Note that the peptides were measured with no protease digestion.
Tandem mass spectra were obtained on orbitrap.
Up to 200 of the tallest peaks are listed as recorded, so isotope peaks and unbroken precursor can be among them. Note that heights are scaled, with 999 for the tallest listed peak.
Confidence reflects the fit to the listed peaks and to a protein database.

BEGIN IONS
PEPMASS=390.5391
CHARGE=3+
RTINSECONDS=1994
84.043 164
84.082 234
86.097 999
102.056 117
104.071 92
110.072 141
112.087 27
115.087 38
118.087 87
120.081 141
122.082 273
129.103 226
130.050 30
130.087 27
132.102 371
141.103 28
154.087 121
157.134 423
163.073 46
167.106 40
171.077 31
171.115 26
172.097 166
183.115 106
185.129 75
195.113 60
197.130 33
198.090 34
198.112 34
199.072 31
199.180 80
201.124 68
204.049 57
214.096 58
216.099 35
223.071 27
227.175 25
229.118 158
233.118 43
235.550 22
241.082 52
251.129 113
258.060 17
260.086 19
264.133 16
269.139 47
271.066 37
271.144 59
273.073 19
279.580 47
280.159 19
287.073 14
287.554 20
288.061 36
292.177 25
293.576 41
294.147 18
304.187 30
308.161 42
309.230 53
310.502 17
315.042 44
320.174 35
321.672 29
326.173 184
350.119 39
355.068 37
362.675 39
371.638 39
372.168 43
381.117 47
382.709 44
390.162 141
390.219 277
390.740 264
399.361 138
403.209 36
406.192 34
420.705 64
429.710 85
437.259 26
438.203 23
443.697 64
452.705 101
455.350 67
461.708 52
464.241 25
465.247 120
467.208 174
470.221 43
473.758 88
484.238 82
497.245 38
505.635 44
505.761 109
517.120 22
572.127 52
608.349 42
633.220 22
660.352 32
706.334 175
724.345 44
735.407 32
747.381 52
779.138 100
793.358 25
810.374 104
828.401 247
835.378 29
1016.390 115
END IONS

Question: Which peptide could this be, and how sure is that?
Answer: RYM[Oxidation]KESQVL
Match probability: 0.99

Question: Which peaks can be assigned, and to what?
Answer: y1 at 132.10 | b2 at 320.17 | b3 at 467.21 | b5 at 724.35 | b5^2 at 362.68 | b6^2 at 406.19 | b7^2 at 470.22 | b3-CH4SO at 403.21 | b5-H2O at 706.33 | b6-CH4SO at 747.38 | b7-NH3^2 at 461.71 | a2 at 292.18 | Imm-K-NH3 at 84.08 | Imm-L/I at 86.10 | Imm-E at 102.06 | Imm-R-NH3 at 112.09

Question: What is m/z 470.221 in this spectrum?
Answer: The m/z 470.221 peak is b7^2, meaning the first 7 residues (RYMKESQ), charge 2+.

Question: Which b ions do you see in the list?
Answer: b2, b3, b5, b6 and b7.

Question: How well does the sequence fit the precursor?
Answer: Theoretical m/z 390.5376; mass error +3.8 ppm.